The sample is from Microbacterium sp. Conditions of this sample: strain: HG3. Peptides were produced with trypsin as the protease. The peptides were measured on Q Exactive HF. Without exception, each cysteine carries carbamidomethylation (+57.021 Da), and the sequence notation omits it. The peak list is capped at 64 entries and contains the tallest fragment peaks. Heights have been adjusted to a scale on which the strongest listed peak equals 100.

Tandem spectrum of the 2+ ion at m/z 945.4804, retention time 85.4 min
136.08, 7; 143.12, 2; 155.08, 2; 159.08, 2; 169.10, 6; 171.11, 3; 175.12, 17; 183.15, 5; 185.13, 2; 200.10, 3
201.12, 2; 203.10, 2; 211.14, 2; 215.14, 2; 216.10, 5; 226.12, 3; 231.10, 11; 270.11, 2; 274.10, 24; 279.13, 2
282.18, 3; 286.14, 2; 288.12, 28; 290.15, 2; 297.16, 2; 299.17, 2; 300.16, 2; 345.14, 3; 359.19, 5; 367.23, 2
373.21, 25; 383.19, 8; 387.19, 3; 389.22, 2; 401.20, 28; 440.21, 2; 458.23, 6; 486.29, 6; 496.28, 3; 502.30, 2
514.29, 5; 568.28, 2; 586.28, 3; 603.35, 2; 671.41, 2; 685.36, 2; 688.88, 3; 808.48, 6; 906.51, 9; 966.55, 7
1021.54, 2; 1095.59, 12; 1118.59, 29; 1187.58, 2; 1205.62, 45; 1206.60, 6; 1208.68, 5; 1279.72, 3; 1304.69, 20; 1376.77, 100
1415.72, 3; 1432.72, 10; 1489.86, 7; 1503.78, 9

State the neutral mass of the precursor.
1888.946 Da, which is the difference m/z − 1.00728 multiplied by 2.

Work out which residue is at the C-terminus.
Arginine, written R.

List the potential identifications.
TGDIAQVSPDGFVTIVDR (0.99)

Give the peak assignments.
y11 at 1205.62, y10 at 1118.59, b3 at 274.10, y12 at 1304.69, y1 at 175.12, y13 at 1432.72, y8 at 906.51, y14 at 1503.78, b5 at 458.23, a4 at 359.19, y13-NH3 at 1415.72, b6 at 586.28, b4 at 387.19, y9 at 1021.54, int(AQV) at 299.17, b6-H2O at 568.28, int(DIA) at 300.16, y5 at 603.35, b2 at 159.08, y3 at 389.22, int(GDI) at 286.14, b7 at 685.36, y4 at 502.30, y2 at 290.15, b5-H2O at 440.21
Probably co-isolated: TEGIIPAIESAHALAGALR, charge 2, m/z 945.53; its peaks: b2 at 231.10, b3 at 288.12, b4 at 401.20, b5 at 514.29, y8 at 808.48, y10 at 966.55, y11 at 1095.59, y12 at 1208.68, y13 at 1279.72, y14 at 1376.77, y15 at 1489.86